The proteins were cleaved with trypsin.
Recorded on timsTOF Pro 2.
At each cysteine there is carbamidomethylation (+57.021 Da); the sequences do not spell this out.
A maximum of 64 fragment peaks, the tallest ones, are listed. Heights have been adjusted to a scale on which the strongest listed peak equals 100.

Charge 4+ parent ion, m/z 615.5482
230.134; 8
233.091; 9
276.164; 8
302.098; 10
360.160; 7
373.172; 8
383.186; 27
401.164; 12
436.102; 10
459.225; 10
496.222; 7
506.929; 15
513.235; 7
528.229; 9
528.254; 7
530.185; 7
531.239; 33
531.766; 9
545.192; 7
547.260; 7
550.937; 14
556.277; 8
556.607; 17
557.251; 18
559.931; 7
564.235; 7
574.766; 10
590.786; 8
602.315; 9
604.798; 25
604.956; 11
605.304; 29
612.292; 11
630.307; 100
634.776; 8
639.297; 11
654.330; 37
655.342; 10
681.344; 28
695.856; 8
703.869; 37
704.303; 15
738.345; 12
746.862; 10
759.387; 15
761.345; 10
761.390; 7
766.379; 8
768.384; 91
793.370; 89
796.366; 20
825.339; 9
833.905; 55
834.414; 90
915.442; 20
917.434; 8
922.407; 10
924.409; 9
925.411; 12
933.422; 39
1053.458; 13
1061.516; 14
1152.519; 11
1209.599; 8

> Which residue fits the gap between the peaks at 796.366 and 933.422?
The residue matching the gap of 137.056 is histidine (H), residue mass 137.059.

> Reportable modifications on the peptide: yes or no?
No, there is none to report.

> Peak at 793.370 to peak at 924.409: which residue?
The residue mass of methionine (M) is 131.040, which matches the gap of 131.039.

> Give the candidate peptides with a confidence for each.
TKEGDVYMEVVFKHDYEELK
Match confidence: very high, 99%

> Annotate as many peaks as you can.
302.098 [int(EGD)], 360.160 [int(MEV)], 401.164 [int(EGDV)], 459.225 [int(MEVV)], 513.235 [b5-H2O], 528.254 [int(FKHD)], 531.239 [b5], 556.277 [y13 3+], 602.315 [a6], 604.798 [y9 2+], 605.304 [y9 2+ 13C], 612.292 [b6-H2O], 630.307 [b6], 654.330 [y10 2+], 681.344 [y5], 703.869 [y11 2+], 759.387 [y12-H2O 2+], 768.384 [y12 2+], 793.370 [b7], 796.366 [y6], 833.905 [y13 2+], 915.442 [y14 2+], 924.409 [b8], 933.422 [y7], 1053.458 [b9], 1061.516 [y8], 1152.519 [b10]